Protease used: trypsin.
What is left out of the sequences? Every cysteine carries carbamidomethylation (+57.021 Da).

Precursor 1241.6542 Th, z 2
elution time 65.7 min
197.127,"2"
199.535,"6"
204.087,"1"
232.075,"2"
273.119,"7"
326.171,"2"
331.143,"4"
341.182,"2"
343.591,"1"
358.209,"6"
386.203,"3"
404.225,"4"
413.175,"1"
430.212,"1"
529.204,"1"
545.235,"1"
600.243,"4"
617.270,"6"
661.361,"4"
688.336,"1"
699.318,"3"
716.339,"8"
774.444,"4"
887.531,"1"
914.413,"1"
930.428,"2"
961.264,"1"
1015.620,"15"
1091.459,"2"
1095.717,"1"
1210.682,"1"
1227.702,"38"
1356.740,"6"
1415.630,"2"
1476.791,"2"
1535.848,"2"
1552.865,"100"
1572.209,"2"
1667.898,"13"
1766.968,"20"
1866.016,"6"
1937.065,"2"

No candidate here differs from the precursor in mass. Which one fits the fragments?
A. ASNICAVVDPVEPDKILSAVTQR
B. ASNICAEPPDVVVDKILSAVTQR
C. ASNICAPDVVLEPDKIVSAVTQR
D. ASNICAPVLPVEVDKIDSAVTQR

A
In terms of matched b and y ions, the counts are 17 for A, 10 for B, 7 for C and 7 for D.

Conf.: near certain, 99%
Peaks accounted for: PV internal = 197.13, CA internal = 232.08, b3 = 273.12, PVE internal = 326.17, CAV internal = 331.14, PDK internal = 341.18, a4 = 358.21, b4 = 386.20, y3 = 404.23, CAVV internal = 430.21, b5-NH3 = 529.20, b6-NH3 = 600.24, b6 = 617.27, y6 = 661.36, b7-NH3 = 699.32, b7 = 716.34, y7 = 774.44, y8 = 887.53, b9 = 930.43, y9 = 1015.62, y11-NH3 = 1210.68, y11 = 1227.70, y12 = 1356.74, y14-NH3 = 1535.85, y14 = 1552.87, y15 = 1667.90, y16 = 1766.97, y17 = 1866.02, y18 = 1937.07